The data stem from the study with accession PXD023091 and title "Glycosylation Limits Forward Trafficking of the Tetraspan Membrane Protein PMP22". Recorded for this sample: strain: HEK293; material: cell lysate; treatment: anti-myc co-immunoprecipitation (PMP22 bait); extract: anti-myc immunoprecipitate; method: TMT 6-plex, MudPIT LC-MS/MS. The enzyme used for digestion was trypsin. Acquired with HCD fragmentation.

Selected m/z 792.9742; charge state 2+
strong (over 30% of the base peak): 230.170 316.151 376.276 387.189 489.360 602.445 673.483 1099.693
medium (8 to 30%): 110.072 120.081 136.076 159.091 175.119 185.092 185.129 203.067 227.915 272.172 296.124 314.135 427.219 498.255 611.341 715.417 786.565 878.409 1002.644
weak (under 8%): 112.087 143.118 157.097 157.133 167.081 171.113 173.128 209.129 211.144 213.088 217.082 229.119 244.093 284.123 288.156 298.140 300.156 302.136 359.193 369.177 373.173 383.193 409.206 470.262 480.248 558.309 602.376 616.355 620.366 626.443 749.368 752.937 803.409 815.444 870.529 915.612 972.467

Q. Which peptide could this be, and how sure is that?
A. {"SDLAVPSELALLK[TMT6plex]": "near certain, 99%"}

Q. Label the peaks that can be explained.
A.
376.276	y1
489.360	y2
602.445	y3
673.483	y4
786.565	y5
915.612	y6
1002.644	y7
1099.693	y8
203.067	b2
316.151	b3
387.189	b4
298.140	b3-H2O
369.177	b4-H2O
288.156	a3
359.193	a4
143.118	internal-AV-CO
157.097	internal-PS-CO
157.133	internal-LA-CO
167.081	internal-PS-H2O
171.113	internal-AV
185.092	internal-PS
185.129	internal-LA
217.082	internal-SE
229.119	internal-DL
296.124	internal-PSE-H2O
300.156	internal-DLA
314.135	internal-PSE
427.219	internal-PSEL
498.255	internal-PSELA
611.341	internal-PSELAL
230.170	intact tag

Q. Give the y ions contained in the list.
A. y1, y2, y3, y4, y5, y6, y7 and y8.

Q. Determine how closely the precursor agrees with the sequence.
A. The expected m/z is 792.9741, making the error +0.1 ppm.